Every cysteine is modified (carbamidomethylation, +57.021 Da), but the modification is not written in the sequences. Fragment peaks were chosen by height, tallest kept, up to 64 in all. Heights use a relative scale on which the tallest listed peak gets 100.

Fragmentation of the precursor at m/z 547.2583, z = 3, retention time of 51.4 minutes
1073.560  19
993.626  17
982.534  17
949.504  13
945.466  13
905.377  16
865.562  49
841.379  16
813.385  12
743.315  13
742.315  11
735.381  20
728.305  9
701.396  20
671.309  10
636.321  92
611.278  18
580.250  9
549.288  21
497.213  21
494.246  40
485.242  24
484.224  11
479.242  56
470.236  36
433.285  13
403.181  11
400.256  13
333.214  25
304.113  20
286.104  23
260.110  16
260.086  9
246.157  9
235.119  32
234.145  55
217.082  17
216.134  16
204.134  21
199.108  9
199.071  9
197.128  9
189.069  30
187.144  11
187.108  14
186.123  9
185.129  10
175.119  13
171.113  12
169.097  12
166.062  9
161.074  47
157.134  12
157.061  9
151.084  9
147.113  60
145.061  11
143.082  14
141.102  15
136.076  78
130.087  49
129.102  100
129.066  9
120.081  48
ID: GSTPHFDYVSSEVSK
Match confidence: 99%
Competing matches: -
Mods: none
Theoretical neutral mass: 1638.7526 Da
Error: +0.3 ppm
Intensity explained: 45%
Bond coverage: 8 of 14
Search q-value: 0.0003
Residues the ladder does not order: G1-S2, T3-D7, S11-E12
What each peak is:
y1	147.113
y2	234.145
y3	333.214
y5	549.288
y6	636.321
b2	145.061
b7	742.315
b8	905.377
y1-H2O	129.102
y1-NH3	130.087
y2-H2O	216.134
SSE-H2O internal	286.104
SSE internal	304.113
VSSE internal	403.181
PHFD internal	497.213
Imm-F	120.081
Imm-Y	136.076

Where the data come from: Conditions of this sample: organism: Clostridium kluyveri-dominated enrichment culture; material: cell pellet; medium: mineral medium. The proteins had been digested by trypsin. Spectra were acquired by HCD fragmentation; the instrument was Q Exactive.